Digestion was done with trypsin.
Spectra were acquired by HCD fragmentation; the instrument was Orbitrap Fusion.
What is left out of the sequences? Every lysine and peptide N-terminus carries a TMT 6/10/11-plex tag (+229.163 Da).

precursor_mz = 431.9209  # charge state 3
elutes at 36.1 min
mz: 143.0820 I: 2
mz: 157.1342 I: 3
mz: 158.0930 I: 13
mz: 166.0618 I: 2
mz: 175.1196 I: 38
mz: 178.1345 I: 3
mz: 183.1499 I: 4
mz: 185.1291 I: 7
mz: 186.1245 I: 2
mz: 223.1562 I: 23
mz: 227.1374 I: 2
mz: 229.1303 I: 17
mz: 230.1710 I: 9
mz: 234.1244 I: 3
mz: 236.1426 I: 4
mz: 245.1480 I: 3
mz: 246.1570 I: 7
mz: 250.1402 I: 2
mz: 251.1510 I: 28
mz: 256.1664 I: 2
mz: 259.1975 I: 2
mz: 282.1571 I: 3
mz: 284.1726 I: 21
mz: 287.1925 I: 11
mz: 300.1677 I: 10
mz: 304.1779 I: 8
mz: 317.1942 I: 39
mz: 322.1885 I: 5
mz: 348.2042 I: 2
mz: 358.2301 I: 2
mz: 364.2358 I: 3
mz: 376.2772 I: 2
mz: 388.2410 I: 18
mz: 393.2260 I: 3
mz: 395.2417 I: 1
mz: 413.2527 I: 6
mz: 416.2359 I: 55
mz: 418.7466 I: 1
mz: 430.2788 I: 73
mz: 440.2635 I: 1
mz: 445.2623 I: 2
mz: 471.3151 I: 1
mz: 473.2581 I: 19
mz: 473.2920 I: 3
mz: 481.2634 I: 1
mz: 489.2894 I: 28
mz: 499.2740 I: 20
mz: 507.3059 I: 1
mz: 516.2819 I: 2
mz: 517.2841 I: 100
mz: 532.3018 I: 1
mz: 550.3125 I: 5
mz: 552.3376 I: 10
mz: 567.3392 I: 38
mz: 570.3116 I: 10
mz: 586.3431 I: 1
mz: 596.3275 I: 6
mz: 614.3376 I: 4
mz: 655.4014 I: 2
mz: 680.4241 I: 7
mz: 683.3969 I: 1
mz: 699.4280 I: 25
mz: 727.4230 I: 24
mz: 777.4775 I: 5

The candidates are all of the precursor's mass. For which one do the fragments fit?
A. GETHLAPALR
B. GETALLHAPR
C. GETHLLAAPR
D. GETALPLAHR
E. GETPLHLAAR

Answer E: GETPLHLAAR. The b and y ion matches total 5 for A, 5 for B, 5 for C, 5 for D and 14 for E.

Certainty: almost certain, 99%
Explained peaks: 143.0820 -> internal-AA; 157.1342 -> internal-LA-CO; 158.0930 -> y1-NH3; 175.1196 -> y1; 185.1291 -> internal-LA; 223.1562 -> internal-LH-CO; 229.1303 -> y2-NH3; 230.1710 -> whole tag; 246.1570 -> y2; 251.1510 -> internal-LH; 256.1664 -> internal-LAA; 259.1975 -> a1; 284.1726 -> y5++; 287.1925 -> b1; 300.1677 -> y3-NH3; 317.1942 -> y3; 322.1885 -> internal-HLA; 348.2042 -> internal-PLH; 364.2358 -> internal-LHL; 388.2410 -> a2; 393.2260 -> internal-HLAA; 413.2527 -> y4-NH3; 416.2359 -> b2; 430.2788 -> y4; 489.2894 -> b7++; 499.2740 -> b3-H2O; 517.2841 -> b3; 550.3125 -> y5-NH3; 567.3392 -> y5; 586.3431 -> a4; 596.3275 -> b4-H2O; 614.3376 -> b4; 680.4241 -> y6; 699.4280 -> a5; 727.4230 -> b5; 777.4775 -> y7